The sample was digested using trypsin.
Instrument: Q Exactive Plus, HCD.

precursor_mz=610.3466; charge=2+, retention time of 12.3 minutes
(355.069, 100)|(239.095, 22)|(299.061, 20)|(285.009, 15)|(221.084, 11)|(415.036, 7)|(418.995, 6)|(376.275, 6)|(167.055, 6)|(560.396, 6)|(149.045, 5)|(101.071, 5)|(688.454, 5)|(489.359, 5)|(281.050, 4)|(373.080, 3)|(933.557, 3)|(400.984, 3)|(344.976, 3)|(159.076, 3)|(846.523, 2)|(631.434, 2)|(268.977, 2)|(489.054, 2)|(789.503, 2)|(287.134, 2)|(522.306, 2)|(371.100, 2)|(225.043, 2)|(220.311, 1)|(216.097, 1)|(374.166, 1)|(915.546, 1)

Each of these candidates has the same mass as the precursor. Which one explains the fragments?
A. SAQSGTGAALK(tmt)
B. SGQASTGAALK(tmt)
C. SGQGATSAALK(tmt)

Which one? A, SAQSGTGAALK(tmt).

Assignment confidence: 99%
Fragment annotation: {"Imm-Q": 101.071, "b2": 159.076, "b3": 287.134, "b4": 374.166, "y1": 376.275, "y2": 489.359, "y9-H2O^2+": 522.306, "y3": 560.396, "y4": 631.434, "y5": 688.454, "y6": 789.503, "y7": 846.523, "y8-H2O": 915.546, "y8": 933.557}